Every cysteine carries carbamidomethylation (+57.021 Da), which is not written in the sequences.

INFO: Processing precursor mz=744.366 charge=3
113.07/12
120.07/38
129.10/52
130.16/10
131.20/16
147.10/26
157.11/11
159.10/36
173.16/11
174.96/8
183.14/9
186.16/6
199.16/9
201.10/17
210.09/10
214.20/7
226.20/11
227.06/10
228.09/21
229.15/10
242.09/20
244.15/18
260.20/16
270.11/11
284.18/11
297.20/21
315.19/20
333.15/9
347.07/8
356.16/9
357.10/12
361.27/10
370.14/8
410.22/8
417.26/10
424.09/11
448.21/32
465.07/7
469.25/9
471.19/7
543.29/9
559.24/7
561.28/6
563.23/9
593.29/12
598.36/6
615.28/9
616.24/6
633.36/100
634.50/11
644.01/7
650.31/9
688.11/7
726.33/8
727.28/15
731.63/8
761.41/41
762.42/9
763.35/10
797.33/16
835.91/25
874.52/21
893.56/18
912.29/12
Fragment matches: 147.10 (y1), 260.20 (y2), 361.27 (y3), 448.21 (y4), 633.36 (y6), 761.41 (y7), 874.52 (y8), 835.91 (y15++), 159.10 (b2), 333.15 (b4), 561.28 (b6), 129.10 (y1-H2O), 559.24 (y5-NH3), 228.09 (b3-H2O), 893.56 (y16++ or b9), 120.07 (imm F), 634.50 (y6 iso1), 762.42 (y7 iso1)
Best match: ASSSLDGFKDSFDLQGQSTLK
ID confidence: 99%
Mods: none
Theoretical neutral mass: 2230.0754 Da
Bonds covered: 10 of 20
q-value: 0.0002
Stretches of unproven order: A1-S2, L5-D6, G7-D13, G16-Q17

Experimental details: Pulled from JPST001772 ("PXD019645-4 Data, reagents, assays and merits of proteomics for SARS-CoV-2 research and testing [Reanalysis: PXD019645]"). Spectral libraries for DIA and PRM assays of viral proteins were also generated. Proteins were subjected to digestion with trypsin. Mass spectrometer: Orbitrap Fusion Lumos. The fragment scans are low resolution (about ±0.5 m/z).